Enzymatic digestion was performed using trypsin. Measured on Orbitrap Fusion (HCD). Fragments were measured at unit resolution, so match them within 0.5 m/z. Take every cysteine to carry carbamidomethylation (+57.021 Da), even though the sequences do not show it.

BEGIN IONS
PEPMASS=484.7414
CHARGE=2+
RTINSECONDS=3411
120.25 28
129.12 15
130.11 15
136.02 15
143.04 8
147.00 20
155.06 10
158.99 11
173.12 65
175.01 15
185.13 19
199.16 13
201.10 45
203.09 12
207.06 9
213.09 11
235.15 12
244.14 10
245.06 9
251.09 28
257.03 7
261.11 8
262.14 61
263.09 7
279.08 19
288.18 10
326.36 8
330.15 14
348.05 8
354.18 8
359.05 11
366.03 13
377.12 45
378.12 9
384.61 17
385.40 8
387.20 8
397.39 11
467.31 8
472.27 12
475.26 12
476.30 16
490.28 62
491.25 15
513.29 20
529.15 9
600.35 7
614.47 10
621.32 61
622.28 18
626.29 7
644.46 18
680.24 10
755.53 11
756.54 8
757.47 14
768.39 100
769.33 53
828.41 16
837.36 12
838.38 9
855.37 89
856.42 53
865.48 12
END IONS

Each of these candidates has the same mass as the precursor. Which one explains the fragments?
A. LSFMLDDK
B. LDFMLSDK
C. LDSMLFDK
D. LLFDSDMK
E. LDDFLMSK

A
Count of matched b and y ions: 10 for A, 3 for B, 3 for C, 2 for D and 3 for E.

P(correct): 99%
Ion assignments: y1 = 147.00, y2 = 262.14, y3 = 377.12, y4 = 490.28, y5 = 621.32, y6 = 768.39, y7 = 855.37, b2 = 201.10, b3 = 348.05, y1-18 = 129.12, y1-17 = 130.11, y2-18 = 244.14, y4-18 = 472.27, y7-18 = 837.36, b3-18 = 330.15, a2 = 173.12, y3 isotope = 378.12, y4 isotope = 491.25, y5 isotope = 622.28, y6 isotope = 769.33, y7 isotope = 856.42